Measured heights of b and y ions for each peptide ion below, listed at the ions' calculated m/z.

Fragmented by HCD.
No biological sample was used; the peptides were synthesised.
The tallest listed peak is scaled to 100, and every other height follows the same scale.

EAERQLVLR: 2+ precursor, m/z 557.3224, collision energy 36
175.119 100% <y1>
201.087 12% <b2>
288.203 26% <y2>
307.648 4% <b5(2+)>
330.130 1% <b3>
364.190 4% <b6(2+)>
387.271 32% <y3>
392.761 46% <y6(2+)>
457.283 7% <y7(2+)>
486.231 13% <b4>
492.801 44% <y8(2+)>
500.355 27% <y4>
614.289 12% <b5>
628.414 43% <y5>
727.373 31% <b6>
826.442 55% <b7>
939.526 32% <b8>

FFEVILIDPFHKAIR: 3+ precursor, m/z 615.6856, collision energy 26
175.119 1% <y1>
295.144 32% <b2>
424.187 28% <b3>
434.761 26% <y7(2+)>
487.335 1% <y4>
492.275 10% <y8(2+)>
523.255 14% <b4>
548.817 24% <y9(2+)>
605.359 53% <y10(2+)>
624.394 1% <y5>
636.339 6% <b5>
661.901 78% <y11(2+)>
711.435 47% <y12(2+)>
749.423 4% <b6>
775.956 100% <y13(2+)>
849.490 14% <y14(2+)>
868.515 16% <y7>
983.542 8% <y8>
1096.626 4% <y9>
1209.710 1% <y10>

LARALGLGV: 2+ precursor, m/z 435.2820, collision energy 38
118.086 76% <y1>
175.108 87% <y2>
185.128 7% <b2>
288.192 1% <y3>
341.230 30% <b3>
412.267 14% <b4>
525.351 10% <b5>
582.372 100% <b6>
685.436 4% <y7>
695.456 15% <b7>
752.478 20% <b8>
756.473 5% <y8>

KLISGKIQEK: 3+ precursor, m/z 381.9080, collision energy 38
147.113 100% <y1>
242.186 20% <b2>
250.166 13% <b5(2+)>
259.153 13% <y4(2+)>
276.155 40% <y2>
355.270 13% <b3>
395.227 20% <y7(2+)>
404.214 53% <y3>
517.298 67% <y4>
627.419 13% <b6>
645.393 13% <y5>
702.414 20% <y6>
789.446 80% <y7>

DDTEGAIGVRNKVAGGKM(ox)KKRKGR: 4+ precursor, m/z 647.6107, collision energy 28
175.119 2% <y1>
231.061 15% <b2>
332.109 11% <b3>
461.151 2% <b4>
577.353 6% <y15(3+)>
581.354 5% <y10(2+)>
589.210 6% <b6>
610.376 4% <y16(3+)>
616.872 20% <y11(2+)>
629.383 41% <y17(3+)>
666.406 11% <y12(2+)>
667.078 24% <y18(3+)>
678.349 8% <b13(2+)>
690.757 12% <y19(3+)>
709.764 100% <y20(3+)>
752.778 40% <y21(3+)>
786.461 27% <y22(3+)>

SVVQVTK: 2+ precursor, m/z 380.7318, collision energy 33
147.113 63% <y1>
187.108 53% <b2>
248.160 58% <y2>
287.682 3% <y5(2+)>
347.229 56% <y3>
414.235 1% <b4>
475.287 26% <y4>
574.356 100% <y5>
673.424 2% <y6>

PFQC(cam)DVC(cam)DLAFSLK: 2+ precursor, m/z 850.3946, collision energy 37
147.113 63% <y1>
245.128 100% <b2>
260.197 42% <y2>
347.229 82% <y3>
373.187 63% <b3>
494.297 73% <y4>
533.218 15% <b4>
565.334 63% <y5>
648.245 45% <b5>
678.419 42% <y6>
747.313 21% <b6>
793.445 26% <y7>
907.344 3% <b7>
953.476 52% <y8>
1022.371 45% <b8>
1052.544 23% <y9>
1135.455 5% <b9>
1167.571 25% <y10>
1206.492 2% <b10>
1327.602 27% <y11>
1455.661 5% <y12>
1602.729 2% <y13>

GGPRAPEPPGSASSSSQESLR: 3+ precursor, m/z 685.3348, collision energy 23
175.119 4% <y1>
288.203 2% <y2>
333.172 2% <b7(2+)>
375.235 6% <y3>
381.698 25% <b8(2+)>
403.704 2% <y7(2+)>
430.225 14% <b9(2+)>
439.241 3% <b5>
447.220 3% <y8(2+)>
458.735 8% <b10(2+)>
490.736 9% <y9(2+)>
502.251 26% <b11(2+)>
504.278 8% <y4>
526.254 6% <y10(2+)>
537.770 36% <b12(2+)>
569.770 3% <y11(2+)>
581.286 33% <b13(2+)>
624.802 14% <b14(2+)>
632.336 8% <y5>
646.807 9% <y13(2+)>
665.337 75% <b7>
668.318 13% <b15(2+)>
695.334 100% <y14(2+)>
711.834 5% <b16(2+)>
719.368 23% <y6>
762.389 7% <b8>
775.863 5% <b17(2+)>
806.400 29% <y7>
808.382 3% <y16(2+)>
840.385 5% <b18(2+)>
893.432 28% <y8>
916.464 4% <b10>
940.443 2% <b20(2+)>
980.464 39% <y9>
1003.496 5% <b11>
1051.501 9% <y10>
1074.533 5% <b12>
1138.533 3% <y11>
1161.565 2% <b13>
1195.555 5% <y12>
1292.608 7% <y13>

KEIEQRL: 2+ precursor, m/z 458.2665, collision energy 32
258.145 6% <b2>
288.203 3% <y2>
371.229 3% <b3>
416.262 30% <y3>
500.271 1% <b4>
545.304 44% <y4>
658.388 90% <y5>
787.431 100% <y6>

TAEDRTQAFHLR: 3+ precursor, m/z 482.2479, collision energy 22
173.092 15% <b2>
286.669 1% <y4(2+)>
302.135 1% <b3>
322.187 1% <y5(2+)>
401.688 2% <b7(2+)>
425.262 3% <y3>
437.207 2% <b8(2+)>
514.791 3% <y8(2+)>
572.305 14% <y9(2+)>
579.270 1% <b10(2+)>
636.826 100% <y10(2+)>
643.367 3% <y5>
672.344 25% <y11(2+)>
873.406 2% <b8>

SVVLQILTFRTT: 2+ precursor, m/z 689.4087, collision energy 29
120.066 5% <y1>
187.108 60% <b2>
221.113 7% <y2>
286.176 89% <b3>
377.214 20% <y3>
399.260 22% <b4>
524.283 26% <y4>
527.319 16% <b5>
546.824 5% <y9(2+)>
625.330 69% <y5>
640.403 14% <b6>
738.414 100% <y6>
851.499 83% <y7>
979.557 78% <y8>
1092.641 50% <y9>
1157.704 10% <b10>
1191.710 22% <y10>